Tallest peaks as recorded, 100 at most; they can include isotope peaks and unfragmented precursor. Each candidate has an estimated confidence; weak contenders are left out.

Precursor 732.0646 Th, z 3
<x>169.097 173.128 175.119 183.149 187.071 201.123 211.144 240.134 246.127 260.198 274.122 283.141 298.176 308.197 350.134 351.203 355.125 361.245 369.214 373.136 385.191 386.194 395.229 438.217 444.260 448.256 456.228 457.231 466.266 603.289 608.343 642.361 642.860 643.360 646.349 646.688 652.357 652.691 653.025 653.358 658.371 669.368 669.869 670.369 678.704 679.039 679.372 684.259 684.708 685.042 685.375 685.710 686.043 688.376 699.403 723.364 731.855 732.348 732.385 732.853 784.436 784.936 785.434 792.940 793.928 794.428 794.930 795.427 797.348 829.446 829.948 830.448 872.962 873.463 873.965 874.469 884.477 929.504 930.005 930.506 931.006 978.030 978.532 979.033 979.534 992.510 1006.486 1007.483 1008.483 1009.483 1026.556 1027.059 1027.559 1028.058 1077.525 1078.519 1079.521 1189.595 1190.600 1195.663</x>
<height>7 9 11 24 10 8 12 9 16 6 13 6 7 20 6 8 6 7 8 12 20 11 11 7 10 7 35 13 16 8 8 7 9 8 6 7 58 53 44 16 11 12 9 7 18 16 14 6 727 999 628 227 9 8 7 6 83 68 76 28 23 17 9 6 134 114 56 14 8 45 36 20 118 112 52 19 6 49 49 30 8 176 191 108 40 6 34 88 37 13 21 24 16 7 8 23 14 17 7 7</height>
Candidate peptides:
#1 AAPPLSAPNYPTISRPLIC[Carbamidomethyl]R 90%
Mods: carbamidomethylation on C19
Formula: C98H160N28O27S
Monoisotopic mass: 2193.1728 Da
Share of listed intensity explained: 82%
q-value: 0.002
Protein: Fibulin-5 (FBLN5, Q9UBX5)
Protein's organism: Homo sapiens
Observed mass: 2193.172 Da
Residues whose order the peaks leave open: P8-N9, Y10-R15, P16-C19
Peak annotations:
- 175.119: y1
- 658.371: y5
- 688.376: y11++
- 793.928: y13++
- 829.446: y14++
- 872.962: y15++
- 929.504: y16++
- 978.030: y17++
- 652.357: y17+++
- 1026.556: y18++
- 684.708: y18+++
- 240.134: b3
- 608.343: b7
- 884.477: y7-NH3
- 1195.663: y10-NH3
- 283.141: internal APN
- 298.176: internal PLS
- 308.197: internal PPL
- 369.214: internal PLSA
- 395.229: internal PPLS
- 466.266: internal PPLSA
- 652.691: y17+++ isotope
- 653.025: y17+++ 2nd isotope
- 653.358: y17+++ 3rd isotope
- 685.042: y18+++ isotope
- 685.375: y18+++ 2nd isotope
- 685.710: y18+++ 3rd isotope
- 794.428: y13++ isotope
- 794.930: y13++ 2nd isotope
- 795.427: y13++ 3rd isotope
- 829.948: y14++ isotope
- 830.448: y14++ 2nd isotope
- 873.463: y15++ isotope
- 873.965: y15++ 2nd isotope
- 874.469: y15++ 3rd isotope
- 930.005: y16++ isotope
- 930.506: y16++ 2nd isotope
- 931.006: y16++ 3rd isotope
- 978.532: y17++ isotope
- 979.033: y17++ 2nd isotope
- 979.534: y17++ 3rd isotope
- 1027.059: y18++ isotope
- 1027.559: y18++ 2nd isotope
- 1028.058: y18++ 3rd isotope

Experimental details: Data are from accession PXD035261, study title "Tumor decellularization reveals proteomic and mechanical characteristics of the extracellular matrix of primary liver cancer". Species sampled: Homo sapiens. Protein digestion was performed with trypsin. Spectra were recorded on Orbitrap Fusion Lumos using HCD fragmentation.